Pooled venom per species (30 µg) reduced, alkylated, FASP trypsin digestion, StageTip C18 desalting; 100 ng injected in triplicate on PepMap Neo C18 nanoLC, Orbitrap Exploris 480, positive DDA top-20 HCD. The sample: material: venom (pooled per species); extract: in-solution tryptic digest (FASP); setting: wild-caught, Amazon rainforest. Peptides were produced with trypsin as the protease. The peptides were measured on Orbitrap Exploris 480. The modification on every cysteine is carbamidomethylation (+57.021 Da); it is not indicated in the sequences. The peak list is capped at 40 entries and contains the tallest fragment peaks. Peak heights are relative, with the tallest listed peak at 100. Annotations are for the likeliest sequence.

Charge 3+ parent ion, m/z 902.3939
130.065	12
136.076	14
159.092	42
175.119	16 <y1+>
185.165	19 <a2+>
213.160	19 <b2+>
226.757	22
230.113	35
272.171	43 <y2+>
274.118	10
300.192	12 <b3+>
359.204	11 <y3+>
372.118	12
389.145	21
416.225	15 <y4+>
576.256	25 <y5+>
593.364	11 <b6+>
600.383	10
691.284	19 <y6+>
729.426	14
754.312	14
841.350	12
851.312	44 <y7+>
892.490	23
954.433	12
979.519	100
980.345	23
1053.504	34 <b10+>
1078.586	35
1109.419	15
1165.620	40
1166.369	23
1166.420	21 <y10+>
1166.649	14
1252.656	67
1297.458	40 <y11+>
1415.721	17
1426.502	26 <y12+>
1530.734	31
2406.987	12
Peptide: IVSPPVCGNELLEMGEECDCGSPR
P(correct): 99%
Formula: C109H177N31O41S4 | Theoretical neutral mass: 2704.1601 Da | Mass error: -0.1 ppm | Intensity explained: 36% | Cleavages seen: 14 of 23 | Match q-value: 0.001 | Protein match: Snake venom metalloproteinase (A0A1L8D5X6) | Protein positions: 400-423 | Stretches of unproven order: I1-V2, P4-V6, C7-E10, G15-E17